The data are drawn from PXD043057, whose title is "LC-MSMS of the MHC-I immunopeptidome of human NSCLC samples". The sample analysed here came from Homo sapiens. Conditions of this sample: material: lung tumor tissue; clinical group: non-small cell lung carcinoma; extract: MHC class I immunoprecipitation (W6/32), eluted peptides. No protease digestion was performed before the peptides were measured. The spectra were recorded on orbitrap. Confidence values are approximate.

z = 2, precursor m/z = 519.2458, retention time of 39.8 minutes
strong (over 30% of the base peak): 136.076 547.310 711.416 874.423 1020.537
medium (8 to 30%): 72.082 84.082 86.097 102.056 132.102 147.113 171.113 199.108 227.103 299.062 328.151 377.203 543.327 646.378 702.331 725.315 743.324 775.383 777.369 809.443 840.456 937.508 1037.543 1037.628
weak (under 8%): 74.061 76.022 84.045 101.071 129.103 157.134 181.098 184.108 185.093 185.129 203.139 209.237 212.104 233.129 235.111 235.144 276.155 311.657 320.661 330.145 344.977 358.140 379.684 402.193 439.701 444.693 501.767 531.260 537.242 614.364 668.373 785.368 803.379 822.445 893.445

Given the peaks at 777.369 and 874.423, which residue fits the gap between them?
The difference is 97.054, which corresponds to proline (P), residue mass 97.053.

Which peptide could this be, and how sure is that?
YPNRGNTCL
Estimated confidence: confident, 99%

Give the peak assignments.
132.102 y1 | 235.111 y2 | 777.369 y7 | 874.423 y8 | 702.331 b6 | 803.379 b7 | 402.193 b7^2 | 358.140 b3-NH3 | 785.368 b7-H2O | 444.693 b8-H2O^2 | 233.129 a2 | 775.383 a7 | 74.061 immonium T | 86.097 immonium L/I | 136.076 immonium Y
Likely also present: QTYVGITEK/2 at m/z 519.78, with 147.113 y1 | 276.155 y2 | 377.203 y3 | 547.310 y5 | 646.378 y6 | 809.443 y7